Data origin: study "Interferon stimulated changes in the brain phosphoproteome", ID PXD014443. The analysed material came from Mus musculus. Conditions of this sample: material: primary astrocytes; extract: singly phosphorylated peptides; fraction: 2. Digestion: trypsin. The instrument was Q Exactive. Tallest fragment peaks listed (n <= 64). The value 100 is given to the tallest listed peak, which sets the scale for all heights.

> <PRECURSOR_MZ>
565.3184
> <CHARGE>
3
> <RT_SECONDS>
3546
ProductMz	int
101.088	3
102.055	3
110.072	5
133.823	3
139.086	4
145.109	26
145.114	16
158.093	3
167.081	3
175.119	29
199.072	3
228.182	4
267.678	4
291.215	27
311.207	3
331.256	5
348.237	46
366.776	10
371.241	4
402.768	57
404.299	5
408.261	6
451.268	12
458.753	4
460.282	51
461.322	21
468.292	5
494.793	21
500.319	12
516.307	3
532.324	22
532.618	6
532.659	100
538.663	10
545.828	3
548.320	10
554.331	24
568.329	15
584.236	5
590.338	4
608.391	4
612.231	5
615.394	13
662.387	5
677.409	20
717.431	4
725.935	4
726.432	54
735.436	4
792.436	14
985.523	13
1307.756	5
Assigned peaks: y1 291.215, y2 348.237, y3 461.322, y4 608.391, b3^2 402.768, b4^2 460.282, y5-98 677.409, y6-98 792.436, y8-98^2 590.338, b5-98^2 494.793, b6-98^2 568.329, precursor-98^3 532.659, intact tag 145.109
Best candidate: (itraq4)-K(itraq4)K(itraq4)DDS(ph)FLGK(itraq4) - very high, 99%
Molecular formula: C62[13C]12H125N16[15N]4O22P; Calculated monoisotopic mass: 1692.9299 Da; Bonds covered: 6 of 8; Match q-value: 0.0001; From protein: Alpha-parvin (Parva, Q9EPC1); Residues: 24-32; Neutral mass: 1692.933 Da; Residues the ladder does not order: K1-D3